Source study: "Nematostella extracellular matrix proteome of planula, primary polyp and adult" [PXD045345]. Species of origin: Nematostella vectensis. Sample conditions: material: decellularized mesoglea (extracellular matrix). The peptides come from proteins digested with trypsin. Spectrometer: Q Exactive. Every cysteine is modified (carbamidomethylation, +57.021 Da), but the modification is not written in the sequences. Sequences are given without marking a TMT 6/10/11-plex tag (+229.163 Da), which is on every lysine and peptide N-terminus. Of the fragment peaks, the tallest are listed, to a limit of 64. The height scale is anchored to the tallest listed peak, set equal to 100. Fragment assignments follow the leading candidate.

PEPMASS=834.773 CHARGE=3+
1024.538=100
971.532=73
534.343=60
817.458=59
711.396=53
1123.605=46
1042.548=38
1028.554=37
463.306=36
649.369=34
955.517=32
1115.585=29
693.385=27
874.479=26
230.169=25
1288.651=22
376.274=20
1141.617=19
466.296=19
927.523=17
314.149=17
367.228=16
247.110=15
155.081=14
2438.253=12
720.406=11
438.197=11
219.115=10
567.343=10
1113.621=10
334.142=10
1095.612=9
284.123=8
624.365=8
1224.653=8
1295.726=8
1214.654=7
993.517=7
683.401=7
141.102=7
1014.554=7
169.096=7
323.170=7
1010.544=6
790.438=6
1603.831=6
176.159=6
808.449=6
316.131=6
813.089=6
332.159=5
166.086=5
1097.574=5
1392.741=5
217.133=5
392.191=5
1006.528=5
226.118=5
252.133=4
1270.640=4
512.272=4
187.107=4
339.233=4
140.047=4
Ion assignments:
- y1 +K, 376.27
- y2 +S, 463.31
- y3 +A, 534.34
- y4 +D, 649.37
- y5 +A, 720.41
- y6 +P, 817.46
- y7 +G, 874.48
- y8 +P, 971.53
- y9 +G, 1028.55
- y10 +S, 1115.59
- y11 +V, 1214.65
- b1 +H, 367.23
- b2 +V, 466.30
- b3 +T, 567.34
- b4 +G, 624.37
- b5 +S, 711.40
- b6 +P, 808.45
- b7 +F, 955.52
- b8 +S, 1042.55
- b9 +V, 1141.62
- b10 +M[Oxidation], 1288.65
- y9-H2O, 1010.54
- y10-H2O, 1097.57
- b5-H2O, 693.39
- b6-H2O, 790.44
- b8-H2O, 1024.54
- b9-H2O, 1123.61
- b10-CH4SO, 1224.65
- b10-H2O, 1270.64
- a1, 339.23
- a5, 683.40
- a7, 927.52
- a8, 1014.55
- a9, 1113.62
- internal PA-CO, 141.10
- internal GP, 155.08
- internal PA, 169.10
- internal SV, 187.11
- internal VM[Oxidation]-CO, 219.12
- internal GPA, 226.12
- internal VM[Oxidation], 247.11
- internal PGP, 252.13
- internal PAD, 284.12
- internal SPF-H2O, 314.15
- internal SVM[Oxidation]-H2O, 316.13
- internal PGPA, 323.17
- internal SPF, 332.16
- internal SVM[Oxidation], 334.14
- internal PGPAD, 438.20
- intact tag, 230.17
Sequence: HVTGSPFSVM[Oxidation]VSGPGPADASK, 99%
Chemical formula: C104[13C]8H178N26[15N]2O34S; Calculated mass: 2501.2990 Da; Explained intensity: 92%; From protein: Calponin-homology (CH) domain-containing protein (NEMVEDRAFT_v1g239614, A7RNL3); Species: Nematostella vectensis; Measured neutral mass: 2501.297 Da; Order not fixed by the main ion series: none